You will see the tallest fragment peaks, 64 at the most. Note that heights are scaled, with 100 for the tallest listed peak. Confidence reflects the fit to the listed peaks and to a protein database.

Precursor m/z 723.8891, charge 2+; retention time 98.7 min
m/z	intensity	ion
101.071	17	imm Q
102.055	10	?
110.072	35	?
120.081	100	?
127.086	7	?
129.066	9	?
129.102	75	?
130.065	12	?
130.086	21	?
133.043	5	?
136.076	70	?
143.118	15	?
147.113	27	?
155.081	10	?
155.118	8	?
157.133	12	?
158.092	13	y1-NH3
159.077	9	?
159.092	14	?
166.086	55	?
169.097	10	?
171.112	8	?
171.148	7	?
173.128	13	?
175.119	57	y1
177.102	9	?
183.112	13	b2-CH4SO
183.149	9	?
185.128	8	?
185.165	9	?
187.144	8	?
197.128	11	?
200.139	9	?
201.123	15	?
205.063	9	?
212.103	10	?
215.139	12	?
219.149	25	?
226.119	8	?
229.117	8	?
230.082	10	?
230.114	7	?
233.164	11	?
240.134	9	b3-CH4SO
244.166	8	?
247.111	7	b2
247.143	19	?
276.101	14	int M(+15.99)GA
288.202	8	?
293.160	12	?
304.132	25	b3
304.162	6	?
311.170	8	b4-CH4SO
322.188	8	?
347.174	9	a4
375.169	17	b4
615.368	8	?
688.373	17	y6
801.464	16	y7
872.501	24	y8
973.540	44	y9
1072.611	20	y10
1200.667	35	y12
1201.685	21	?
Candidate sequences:
- VM(+15.99)GAVTALSQALNR (0.99)
Modifications: oxidation on M2; Elemental formula: C60H107N19O20S; Theoretical neutral mass: 1445.7660 Da; Error: -1.7 ppm; From protein: NF-kappa-B inhibitor-like protein 1 (NFKBIL1, Q9UBC1); Order not fixed by the main ion series: V1-M2, S9-N13

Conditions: Organism: Homo sapiens. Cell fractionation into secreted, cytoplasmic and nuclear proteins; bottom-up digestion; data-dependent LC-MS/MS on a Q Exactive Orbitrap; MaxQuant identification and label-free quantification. Sample conditions: strain: primary human umbilical vein endothelial cells (HUVEC); material: cells; extract: nuclear protein fraction; treatment: untreated control; method: Q Exactive, data-dependent label-free. Proteins were proteolysed with trypsin. Fragmentation used: HCD.